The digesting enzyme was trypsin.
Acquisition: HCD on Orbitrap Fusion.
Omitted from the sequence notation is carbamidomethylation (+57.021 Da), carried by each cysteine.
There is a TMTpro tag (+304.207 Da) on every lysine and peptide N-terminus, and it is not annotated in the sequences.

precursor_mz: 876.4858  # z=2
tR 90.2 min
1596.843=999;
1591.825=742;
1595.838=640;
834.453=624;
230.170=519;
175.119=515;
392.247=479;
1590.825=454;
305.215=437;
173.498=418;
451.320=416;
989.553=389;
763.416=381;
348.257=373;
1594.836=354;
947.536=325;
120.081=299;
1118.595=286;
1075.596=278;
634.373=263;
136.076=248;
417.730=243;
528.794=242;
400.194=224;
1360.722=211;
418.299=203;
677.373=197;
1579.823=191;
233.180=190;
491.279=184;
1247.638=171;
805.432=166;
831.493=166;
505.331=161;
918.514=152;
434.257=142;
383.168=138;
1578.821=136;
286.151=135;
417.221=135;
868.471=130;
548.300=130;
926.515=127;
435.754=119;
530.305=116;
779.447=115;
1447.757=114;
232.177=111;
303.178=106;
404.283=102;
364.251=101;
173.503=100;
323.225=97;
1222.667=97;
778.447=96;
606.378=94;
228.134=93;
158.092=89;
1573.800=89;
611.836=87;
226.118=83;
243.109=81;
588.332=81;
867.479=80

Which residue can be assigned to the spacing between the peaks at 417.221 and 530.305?
Measured gap 113.084 versus residue mass 113.084: a match to leucine or isoleucine (L/I).

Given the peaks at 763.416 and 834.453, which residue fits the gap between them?
They sit 71.037 apart, and that matches alanine (A) (residue mass 71.037).

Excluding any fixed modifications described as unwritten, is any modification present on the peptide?
No, there is none to report.

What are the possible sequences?
SLEEAIQFINQR (prob. 0.99)

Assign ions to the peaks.
mz,ion
120.08,imm. F
158.09,y1-NH3
175.12,y1
286.15,y2-NH3
303.18,y2
305.22,cleaved tag
364.25,a1
392.25,b1
400.19,y3-NH3
417.22,y3
505.33,b2
530.31,y4
606.38,a3
634.37,b3
677.37,y5
763.42,b4
805.43,y6
834.45,b5
867.48,prec-H2O++
918.51,y7
947.54,b6
989.55,y8
1075.60,b7
1118.60,y9
1222.67,b8
1247.64,y10
1360.72,y11

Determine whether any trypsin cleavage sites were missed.
Zero missed sites.

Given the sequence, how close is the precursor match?
The m/z calculates to 876.4842, so the error is +1.8 ppm.